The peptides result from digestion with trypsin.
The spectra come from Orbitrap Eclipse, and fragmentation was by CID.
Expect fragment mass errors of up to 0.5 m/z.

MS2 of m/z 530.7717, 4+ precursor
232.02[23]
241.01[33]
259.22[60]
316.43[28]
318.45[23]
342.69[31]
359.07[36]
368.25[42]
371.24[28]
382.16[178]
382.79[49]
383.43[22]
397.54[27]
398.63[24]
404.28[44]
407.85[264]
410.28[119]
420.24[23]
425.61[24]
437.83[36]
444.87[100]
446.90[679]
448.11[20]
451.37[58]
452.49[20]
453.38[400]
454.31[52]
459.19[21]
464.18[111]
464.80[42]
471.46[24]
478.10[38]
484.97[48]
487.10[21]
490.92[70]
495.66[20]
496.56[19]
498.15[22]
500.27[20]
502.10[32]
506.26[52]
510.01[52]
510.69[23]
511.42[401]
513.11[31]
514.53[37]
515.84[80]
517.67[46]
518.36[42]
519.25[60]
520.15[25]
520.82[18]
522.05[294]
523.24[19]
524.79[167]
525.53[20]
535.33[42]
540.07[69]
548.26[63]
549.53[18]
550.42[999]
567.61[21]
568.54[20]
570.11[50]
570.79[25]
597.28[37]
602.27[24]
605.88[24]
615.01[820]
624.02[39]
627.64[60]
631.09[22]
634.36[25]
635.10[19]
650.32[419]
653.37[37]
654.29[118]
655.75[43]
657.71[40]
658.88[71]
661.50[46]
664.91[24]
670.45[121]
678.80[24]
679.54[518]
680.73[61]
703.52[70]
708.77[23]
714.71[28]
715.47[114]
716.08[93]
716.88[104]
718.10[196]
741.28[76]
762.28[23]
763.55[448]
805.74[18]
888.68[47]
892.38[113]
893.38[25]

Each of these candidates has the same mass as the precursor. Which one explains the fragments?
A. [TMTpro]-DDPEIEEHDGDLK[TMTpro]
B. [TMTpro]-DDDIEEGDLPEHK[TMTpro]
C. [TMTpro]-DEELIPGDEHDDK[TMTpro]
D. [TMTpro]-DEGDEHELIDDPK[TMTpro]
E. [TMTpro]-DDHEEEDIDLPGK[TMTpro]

B.

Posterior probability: 0.99
Peak annotations: [(407.85, "y4++"), (410.28, "y8+++"), (420.24, "b1"), (446.90, "b5++"), (451.37, "y1"), (452.49, "y1 13C"), (453.38, "y9+++"), (464.18, "y5++"), (511.42, "b6++"), (522.05, "y6++"), (535.33, "b2"), (550.42, "y7++"), (615.01, "y8++"), (650.32, "b3"), (654.29, "b9++"), (670.45, "y9-H2O++"), (679.54, "y9++"), (763.55, "b4"), (892.38, "b5"), (893.38, "b5 13C")]